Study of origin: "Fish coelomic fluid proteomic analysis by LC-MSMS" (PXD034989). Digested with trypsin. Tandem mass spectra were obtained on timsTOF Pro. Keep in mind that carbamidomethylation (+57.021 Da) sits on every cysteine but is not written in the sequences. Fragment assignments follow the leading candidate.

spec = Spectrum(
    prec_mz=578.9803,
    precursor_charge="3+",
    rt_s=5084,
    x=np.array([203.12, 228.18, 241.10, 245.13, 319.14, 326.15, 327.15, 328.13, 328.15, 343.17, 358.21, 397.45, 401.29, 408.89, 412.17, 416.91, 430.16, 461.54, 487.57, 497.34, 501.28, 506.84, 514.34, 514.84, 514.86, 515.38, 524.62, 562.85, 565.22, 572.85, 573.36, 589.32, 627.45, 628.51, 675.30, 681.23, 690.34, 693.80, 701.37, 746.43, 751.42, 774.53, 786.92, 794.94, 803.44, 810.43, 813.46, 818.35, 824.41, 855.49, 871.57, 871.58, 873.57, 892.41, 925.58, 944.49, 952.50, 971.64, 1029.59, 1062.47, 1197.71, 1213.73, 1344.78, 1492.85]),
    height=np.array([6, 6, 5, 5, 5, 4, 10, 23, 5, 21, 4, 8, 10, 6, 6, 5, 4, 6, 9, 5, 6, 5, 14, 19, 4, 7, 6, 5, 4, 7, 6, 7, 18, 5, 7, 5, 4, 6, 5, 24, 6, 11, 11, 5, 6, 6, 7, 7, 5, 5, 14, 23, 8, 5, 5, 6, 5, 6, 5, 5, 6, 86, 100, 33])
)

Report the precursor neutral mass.
It is 1733.919 Da, since (m/z − 1.00728) × 3 gives that value.

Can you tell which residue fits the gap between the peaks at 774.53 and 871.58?
They sit 97.05 apart, and that matches proline (P) (residue mass 97.05).

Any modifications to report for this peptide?
No, none to report.

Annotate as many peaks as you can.
401.29: y3+, 627.45: y5+, 774.53: y6+, 871.58: y7+, 514.34: y8++, 1213.73: y10+, 1344.78: y11+, 746.43: y12++, 803.44: y13++, 497.34: y4-NH3+, 562.85: y9-H2O++, 794.94: y13-NH3++, 245.13: internal PF, 343.17: internal ADR, 358.21: internal PFL

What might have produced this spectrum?
1. ENFMADRPFLLLIR: near certain, 99%

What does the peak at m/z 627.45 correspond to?
The ion y5+ accounts for m/z 627.45: the last 5 residues (LLLIR), charge 1+.